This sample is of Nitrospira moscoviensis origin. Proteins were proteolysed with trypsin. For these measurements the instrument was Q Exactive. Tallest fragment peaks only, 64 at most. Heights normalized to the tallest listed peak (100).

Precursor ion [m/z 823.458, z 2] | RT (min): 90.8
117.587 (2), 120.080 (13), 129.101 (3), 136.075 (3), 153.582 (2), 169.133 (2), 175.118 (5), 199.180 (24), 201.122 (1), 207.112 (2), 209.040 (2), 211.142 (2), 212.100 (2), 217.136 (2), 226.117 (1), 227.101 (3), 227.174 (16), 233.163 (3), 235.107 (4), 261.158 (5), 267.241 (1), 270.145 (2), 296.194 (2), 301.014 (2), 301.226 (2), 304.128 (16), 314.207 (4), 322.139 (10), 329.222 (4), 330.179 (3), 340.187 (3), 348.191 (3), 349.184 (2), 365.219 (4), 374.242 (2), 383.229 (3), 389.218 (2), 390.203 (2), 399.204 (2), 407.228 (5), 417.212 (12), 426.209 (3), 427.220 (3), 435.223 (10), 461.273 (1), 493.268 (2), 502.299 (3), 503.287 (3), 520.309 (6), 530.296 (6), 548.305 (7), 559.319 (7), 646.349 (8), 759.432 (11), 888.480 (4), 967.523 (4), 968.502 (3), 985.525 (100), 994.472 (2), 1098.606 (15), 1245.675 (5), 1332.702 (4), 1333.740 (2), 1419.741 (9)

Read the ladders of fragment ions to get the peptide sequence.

In neutral form, the 2+ precursor at m/z 823.458 has a mass of 1644.901 Da.

y ladder, read from the C-terminal end, beginning with water plus a proton (19.018):
y1 175.118: +156.100 = R
y3 349.184: +174.066 = possibly S + S
y5 559.319: +210.135 = a gap (could be L/I + P, in either order)
y6 646.349: +87.030 = S
y7 759.432: +113.083 = L/I
y8 888.480: +129.048 = E
y9 985.525: +97.045 = P
y10 1098.606: +113.081 = L/I
y11 1245.675: +147.069 = F
y12 1332.702: +87.027 = S
y13 1419.741: +87.039 = S
Last y -> MH+ (whole peptide): 226.17 = possibly L/I + L/I

In the b series, reading runs from the N-terminus and begins at a proton (1.007):
b2 227.174: +226.167 = possibly L/I + L/I
b3 314.207: +87.033 = S
b5 548.305: +234.098 = a gap (could be A + Y, or F + S, or H + P, in either order)

These steps get as far as (226.167 Da)SSFLPELS(210.135 Da)(174.066 Da)R, leaving the gaps open. I and L are not distinguished.

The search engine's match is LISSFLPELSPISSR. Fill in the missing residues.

226.167 = LI (calculated 226.168)
210.135 = PI (calculated 210.137)
174.066 = SS (calculated 174.064)
Its calculated mass is 1644.909 Da, and the precursor gives 1644.901.

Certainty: 0.99
Fragment matches: 120.080 immonium F | 175.118 y1 | 199.180 a2 | 201.122 int IS | 207.112 int SF-CO | 211.142 int LP | 227.101 int PE | 227.174 b2 | 233.163 int FL-CO | 235.107 int SF | 261.158 int FL | 296.194 b3-H2O | 304.128 int SSF-H2O | 314.207 b3 | 322.139 int SSF | 330.179 int SFL-H2O | 340.187 int LPE | 348.191 int SFL | 349.184 y3 | 383.229 b4-H2O | 427.220 int PELS | 435.223 int ISSF | 493.268 y9++ | 520.309 a5 | 530.296 b5-H2O | 548.305 b5 | 559.319 y5 | 646.349 y6 | 759.432 y7 | 888.480 y8 | 967.523 y9-H2O | 968.502 y9-NH3 | 985.525 y9 | 1098.606 y10 | 1245.675 y11 | 1332.702 y12 | 1419.741 y13